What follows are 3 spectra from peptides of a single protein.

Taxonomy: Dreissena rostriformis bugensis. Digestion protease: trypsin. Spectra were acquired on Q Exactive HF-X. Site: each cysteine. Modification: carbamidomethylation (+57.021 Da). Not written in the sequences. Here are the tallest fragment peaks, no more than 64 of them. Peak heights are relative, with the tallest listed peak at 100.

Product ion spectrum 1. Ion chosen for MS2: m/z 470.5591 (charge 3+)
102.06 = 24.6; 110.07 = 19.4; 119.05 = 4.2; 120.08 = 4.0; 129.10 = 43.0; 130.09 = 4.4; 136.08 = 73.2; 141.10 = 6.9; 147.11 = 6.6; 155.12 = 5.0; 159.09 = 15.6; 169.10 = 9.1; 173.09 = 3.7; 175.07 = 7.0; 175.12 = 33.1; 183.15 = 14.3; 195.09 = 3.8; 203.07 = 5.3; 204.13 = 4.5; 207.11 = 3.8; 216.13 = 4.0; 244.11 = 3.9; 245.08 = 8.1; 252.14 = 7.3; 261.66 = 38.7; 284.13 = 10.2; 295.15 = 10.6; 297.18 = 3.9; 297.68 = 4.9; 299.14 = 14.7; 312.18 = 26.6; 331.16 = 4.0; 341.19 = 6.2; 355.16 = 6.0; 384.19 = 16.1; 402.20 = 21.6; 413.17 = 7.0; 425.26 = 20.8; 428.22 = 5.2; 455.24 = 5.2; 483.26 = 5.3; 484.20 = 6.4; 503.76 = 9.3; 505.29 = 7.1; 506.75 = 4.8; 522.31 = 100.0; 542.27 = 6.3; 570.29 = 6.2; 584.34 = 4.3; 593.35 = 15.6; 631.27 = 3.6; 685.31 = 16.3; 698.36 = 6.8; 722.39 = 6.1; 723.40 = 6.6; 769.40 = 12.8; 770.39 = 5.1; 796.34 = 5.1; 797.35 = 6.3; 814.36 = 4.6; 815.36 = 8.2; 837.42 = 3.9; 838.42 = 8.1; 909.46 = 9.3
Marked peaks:
ion	m/z
y1	147.11
y2	204.13
y3	341.19
y4	455.24
y6	698.36
y7	769.40
y9^2	506.75
y10^2	542.27
y1-18	129.10
y1-17	130.09
a2	299.14
immonium H	110.07
immonium Y	136.08
immonium W	159.09
Assignment: YYAGWADKNHGK
Estimated confidence: high
Further peaks fit a co-eluting peptide: DSKAPADEAPIHR [z=3] - y1 175.12, b2 203.07, y2 312.18, b3 331.16, b4 402.20, y3 425.26, y4 522.31, b6 570.29, y5 593.35, b7 685.31, y6 722.39, b8 814.36, y7 837.42

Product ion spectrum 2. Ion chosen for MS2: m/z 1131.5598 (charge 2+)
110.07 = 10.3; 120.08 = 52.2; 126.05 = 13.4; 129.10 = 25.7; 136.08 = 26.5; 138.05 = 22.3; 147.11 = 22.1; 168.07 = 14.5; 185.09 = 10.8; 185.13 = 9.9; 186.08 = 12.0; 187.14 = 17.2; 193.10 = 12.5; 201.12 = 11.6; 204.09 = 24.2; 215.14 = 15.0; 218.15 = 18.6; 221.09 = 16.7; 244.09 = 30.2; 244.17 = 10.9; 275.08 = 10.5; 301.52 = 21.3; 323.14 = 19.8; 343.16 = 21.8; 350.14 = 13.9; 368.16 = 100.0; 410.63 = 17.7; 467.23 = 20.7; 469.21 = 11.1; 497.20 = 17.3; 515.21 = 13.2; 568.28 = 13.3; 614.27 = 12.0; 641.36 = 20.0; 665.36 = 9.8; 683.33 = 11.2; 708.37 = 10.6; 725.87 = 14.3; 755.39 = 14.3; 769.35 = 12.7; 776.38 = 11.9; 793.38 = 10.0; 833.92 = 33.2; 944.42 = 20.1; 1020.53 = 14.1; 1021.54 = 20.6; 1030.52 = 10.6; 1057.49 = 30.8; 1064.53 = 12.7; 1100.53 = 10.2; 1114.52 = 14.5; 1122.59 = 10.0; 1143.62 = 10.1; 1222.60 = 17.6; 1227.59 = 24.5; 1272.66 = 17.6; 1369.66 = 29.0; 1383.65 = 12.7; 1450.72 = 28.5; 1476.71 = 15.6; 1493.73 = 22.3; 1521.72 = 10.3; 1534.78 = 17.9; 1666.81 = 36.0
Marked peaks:
ion	m/z
y1	147.11
y2	218.15
y7	793.38
y9	1020.53
y11	1222.60
y12	1369.66
y15^2	833.92
b2	221.09
b3	368.16
b4	467.23
y1-18	129.10
y2-17	201.12
y13-18	1450.72
a2	193.10
IA internal	185.13
TI-28 internal	187.14
TI internal	215.14
FSD internal	350.14
immonium F	120.08
immonium Y	136.08
Assignment: GYFVEPTVFSDVKDDMTIAK
Estimated confidence: fairly high

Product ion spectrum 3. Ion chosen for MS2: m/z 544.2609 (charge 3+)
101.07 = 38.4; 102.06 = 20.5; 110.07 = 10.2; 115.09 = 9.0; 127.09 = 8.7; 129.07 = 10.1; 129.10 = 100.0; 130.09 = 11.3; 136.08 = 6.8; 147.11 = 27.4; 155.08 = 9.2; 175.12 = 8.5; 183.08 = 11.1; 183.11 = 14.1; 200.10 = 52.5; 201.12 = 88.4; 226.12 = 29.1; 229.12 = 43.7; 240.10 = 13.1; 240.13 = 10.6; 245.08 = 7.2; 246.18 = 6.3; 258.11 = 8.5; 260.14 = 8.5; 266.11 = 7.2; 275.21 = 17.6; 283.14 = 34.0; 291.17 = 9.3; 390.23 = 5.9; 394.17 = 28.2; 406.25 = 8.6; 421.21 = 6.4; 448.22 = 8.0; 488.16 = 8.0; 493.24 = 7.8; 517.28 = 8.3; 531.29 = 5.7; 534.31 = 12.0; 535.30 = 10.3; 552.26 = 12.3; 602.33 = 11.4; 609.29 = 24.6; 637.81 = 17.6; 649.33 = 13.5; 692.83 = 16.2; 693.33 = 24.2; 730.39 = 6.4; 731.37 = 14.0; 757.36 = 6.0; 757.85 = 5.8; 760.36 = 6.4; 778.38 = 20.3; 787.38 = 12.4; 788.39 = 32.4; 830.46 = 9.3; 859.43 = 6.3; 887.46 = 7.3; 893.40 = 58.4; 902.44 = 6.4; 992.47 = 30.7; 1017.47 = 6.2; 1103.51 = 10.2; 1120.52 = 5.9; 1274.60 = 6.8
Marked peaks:
ion	m/z
y1	147.11
y2	275.21
y3	406.25
y4	534.31
y5	649.33
y6	778.38
y7	893.40
y8	992.47
y9	1120.52
y10^2	609.29
y11	1274.60
y11^2	637.81
b2	229.12
y1-18	129.10
y1-17	130.09
y4-17	517.28
y6-18	760.36
y9-17	1103.51
y9-17^2	552.26
y12-18^2	692.83
y12-17^2	693.33
y13-17^2	757.85
b5-18	493.24
a2	201.12
GP-28 internal	127.09
GP internal	155.08
PQ internal	226.12
EQ-18 internal	240.10
DE internal	245.08
EQ internal	258.11
MK internal	260.14
QGP internal	283.14
DEDQ internal	488.16
immonium Q	101.07
immonium E	102.06
Assignment: VEQGPQVDEDQMKK
Estimated confidence: high

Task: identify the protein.
aldehyde dehydrogenase (NAD(+)) (DPMN_103504, A0A9D4HA63, Dreissena polymorpha).

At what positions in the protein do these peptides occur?
YYAGWADKNHGK (151-162), VEQGPQVDEDQMKK (359-372), GYFVEPTVFSDVKDDMTIAK (398-417).

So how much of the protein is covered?
9% of the sequence (46 out of 520 residues).